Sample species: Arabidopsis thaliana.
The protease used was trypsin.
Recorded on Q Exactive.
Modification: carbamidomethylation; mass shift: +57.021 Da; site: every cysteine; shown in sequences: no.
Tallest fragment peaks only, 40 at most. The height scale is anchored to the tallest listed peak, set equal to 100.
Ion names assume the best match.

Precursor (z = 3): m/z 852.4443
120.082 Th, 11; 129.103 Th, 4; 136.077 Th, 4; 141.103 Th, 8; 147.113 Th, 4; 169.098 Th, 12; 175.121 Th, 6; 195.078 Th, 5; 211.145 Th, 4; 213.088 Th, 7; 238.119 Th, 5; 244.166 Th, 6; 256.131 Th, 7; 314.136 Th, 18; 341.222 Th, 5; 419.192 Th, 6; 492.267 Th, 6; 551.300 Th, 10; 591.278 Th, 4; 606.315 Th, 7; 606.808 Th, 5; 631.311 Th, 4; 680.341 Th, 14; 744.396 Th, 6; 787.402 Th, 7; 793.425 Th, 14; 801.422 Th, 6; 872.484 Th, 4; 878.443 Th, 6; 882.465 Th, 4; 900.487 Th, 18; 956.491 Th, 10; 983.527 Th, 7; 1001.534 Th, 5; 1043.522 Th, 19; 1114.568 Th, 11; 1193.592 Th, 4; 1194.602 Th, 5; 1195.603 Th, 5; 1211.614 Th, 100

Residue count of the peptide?
The peptide has 23 residues.

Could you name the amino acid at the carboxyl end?
R (arginine).

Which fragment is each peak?
120.082,imm(F)
136.077,imm(Y)
141.103,internal-PA-CO
169.098,internal-PA
175.121,y1
211.145,b2
238.119,internal-PAS-H2O
256.131,internal-PAS
419.192,internal-PASY
551.300,y4
606.315,y10++
631.311,internal-PVTFAD
680.341,y5
744.396,b7
793.425,y6
801.422,b8
882.465,b9-H2O
900.487,b9
956.491,y7
983.527,b10-H2O
1001.534,b10
1043.522,y8
1114.568,y9
1193.592,y10-H2O
1194.602,y10-NH3
1195.603,y10-NH3 M+1
1211.614,y10

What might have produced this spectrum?
#1 LPVTFADGVTETIPASYIEFTQR	confident, 99%